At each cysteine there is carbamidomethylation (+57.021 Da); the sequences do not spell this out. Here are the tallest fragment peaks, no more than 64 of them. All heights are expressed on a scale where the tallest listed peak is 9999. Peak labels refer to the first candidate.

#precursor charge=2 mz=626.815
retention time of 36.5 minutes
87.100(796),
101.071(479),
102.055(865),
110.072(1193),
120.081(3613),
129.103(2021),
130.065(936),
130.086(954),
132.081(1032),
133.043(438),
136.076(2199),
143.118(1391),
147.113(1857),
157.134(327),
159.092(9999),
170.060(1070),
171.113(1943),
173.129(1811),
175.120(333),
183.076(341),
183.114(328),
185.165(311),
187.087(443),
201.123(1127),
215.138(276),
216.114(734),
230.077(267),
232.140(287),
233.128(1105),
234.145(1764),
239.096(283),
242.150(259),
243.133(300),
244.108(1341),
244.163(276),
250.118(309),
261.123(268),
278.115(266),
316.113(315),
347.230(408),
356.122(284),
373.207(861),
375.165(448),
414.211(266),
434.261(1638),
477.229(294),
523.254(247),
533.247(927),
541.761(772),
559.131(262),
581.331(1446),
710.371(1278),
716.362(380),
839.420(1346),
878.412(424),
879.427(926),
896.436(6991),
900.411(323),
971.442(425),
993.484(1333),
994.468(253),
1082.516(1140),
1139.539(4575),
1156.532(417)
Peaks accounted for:
mz,ion
147.113,y1 +K
234.145,y2 +S
347.230,y3 +L
434.261,y4 +S
581.331,y5 +F
710.371,y6 +E
839.420,y7 +E
896.436,y8 +G
1082.516,y9 +W
541.761,y9^2
1139.539,y10 +G
171.113,b2 +IG
414.211,b4 +WG
129.103,y1-H2O
130.086,y1-NH3
533.247,y9-NH3^2
143.118,a2
173.129,internal SL-CO
183.114,internal SL-H2O
201.123,internal SL
216.114,internal GW-CO
244.108,internal GW
316.113,internal GEE
102.055,Imm-E
120.081,Imm-F
159.092,Imm-W
Proposed sequence: IGWGEEFSLSK (secure)
Modifications: none
Formula: C58H85N13O18
Cleavages seen: 10 of 10
From protein: Protein archease (ZBTB8OS, Q8IWT0)
Precursor neutral mass: 1251.615 Da
Order taken from the database: none

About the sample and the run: The sample derives from Homo sapiens. Sample conditions: run type: fraction series; strain: Hep3B; material: cells; health: hepatocellular carcinoma; method: Q Exactive, data-dependent LC-MS/MS; fraction: fraction 8. These are HCD spectra.